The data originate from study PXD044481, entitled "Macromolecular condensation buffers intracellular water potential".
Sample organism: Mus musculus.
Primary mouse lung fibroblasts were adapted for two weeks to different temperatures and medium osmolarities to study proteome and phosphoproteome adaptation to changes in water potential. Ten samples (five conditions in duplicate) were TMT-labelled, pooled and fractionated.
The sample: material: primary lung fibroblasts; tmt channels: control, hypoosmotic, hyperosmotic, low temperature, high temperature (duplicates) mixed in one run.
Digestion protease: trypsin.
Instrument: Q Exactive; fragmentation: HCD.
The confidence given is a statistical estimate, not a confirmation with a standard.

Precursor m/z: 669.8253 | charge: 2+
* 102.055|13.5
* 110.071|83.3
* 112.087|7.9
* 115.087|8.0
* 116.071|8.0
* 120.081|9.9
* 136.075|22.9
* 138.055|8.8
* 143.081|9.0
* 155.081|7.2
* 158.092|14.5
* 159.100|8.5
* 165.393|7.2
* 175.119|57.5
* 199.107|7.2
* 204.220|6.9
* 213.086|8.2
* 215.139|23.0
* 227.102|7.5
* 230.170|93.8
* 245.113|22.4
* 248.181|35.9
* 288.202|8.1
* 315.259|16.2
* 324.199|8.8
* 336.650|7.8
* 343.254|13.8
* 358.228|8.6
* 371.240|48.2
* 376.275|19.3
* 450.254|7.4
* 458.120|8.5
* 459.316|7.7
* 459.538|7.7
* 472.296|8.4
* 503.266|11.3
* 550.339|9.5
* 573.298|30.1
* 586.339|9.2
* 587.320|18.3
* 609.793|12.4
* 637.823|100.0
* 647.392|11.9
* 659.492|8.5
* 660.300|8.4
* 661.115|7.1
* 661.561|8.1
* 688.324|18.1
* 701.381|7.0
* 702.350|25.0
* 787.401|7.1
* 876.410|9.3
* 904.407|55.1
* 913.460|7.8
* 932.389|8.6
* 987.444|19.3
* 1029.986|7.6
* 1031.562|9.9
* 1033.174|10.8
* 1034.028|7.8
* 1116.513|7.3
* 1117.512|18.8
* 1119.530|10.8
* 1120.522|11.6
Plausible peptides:
1. (tmt)-IEDDSDM(ox)IR - 99%
Modifications: a TMT 6/10/11-plex tag on the N-terminus and oxidation on M7 | Share of listed intensity explained: 51% | Species: Mus musculus
Annotation: 175.12 y1 | 288.20 y2 | 343.25 b1 | 472.30 b2 | 587.32 b3 | 702.35 b4 | 904.41 b6 | 158.09 y1-NH3 | 371.24 y3-CH4SO | 573.30 y5-CH4SO | 688.32 y6-CH4SO | 932.39 y8-CH4SO | 987.44 b7-CH4SO | 315.26 a1 | 876.41 a6 | 637.82 p-CH4SO++ | 102.06 Imm-E | 112.09 Imm-R-NH3 | 230.17 whole tag